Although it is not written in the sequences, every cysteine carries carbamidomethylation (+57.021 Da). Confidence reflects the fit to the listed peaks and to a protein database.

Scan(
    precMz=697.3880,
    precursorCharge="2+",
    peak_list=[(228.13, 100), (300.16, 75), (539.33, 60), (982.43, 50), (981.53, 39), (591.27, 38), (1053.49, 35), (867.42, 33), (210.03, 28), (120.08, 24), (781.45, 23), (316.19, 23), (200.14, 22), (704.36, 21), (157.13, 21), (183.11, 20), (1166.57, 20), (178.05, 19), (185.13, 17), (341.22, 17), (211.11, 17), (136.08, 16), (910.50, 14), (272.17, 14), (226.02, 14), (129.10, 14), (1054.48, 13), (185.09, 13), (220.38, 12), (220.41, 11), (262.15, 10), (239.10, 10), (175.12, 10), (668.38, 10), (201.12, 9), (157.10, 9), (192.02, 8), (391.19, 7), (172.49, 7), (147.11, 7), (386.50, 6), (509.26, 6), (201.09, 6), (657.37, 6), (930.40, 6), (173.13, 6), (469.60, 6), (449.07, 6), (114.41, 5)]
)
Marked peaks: 175.12 [y1 +R], 272.17 [y2 +P], 539.33 [y5 +PGL], 668.38 [y6 +E], 781.45 [y7 +L], 910.50 [y8 +E], 981.53 [y9 +A], 185.13 [b2 +LA], 300.16 [b3 +D], 157.13 [a2]
Ranking: {"LADLAELEPGLPR": "firm, 99%"}
Mods: none
Theoretical neutral mass: 1392.7613 Da
Explained intensity: 29%
Bonds covered: 9 of 12
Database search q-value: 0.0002

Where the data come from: Protease used: trypsin. Mass spectrometer used: Orbitrap Fusion. Fragments with a clear isotope pattern were recalculated as singly charged ions.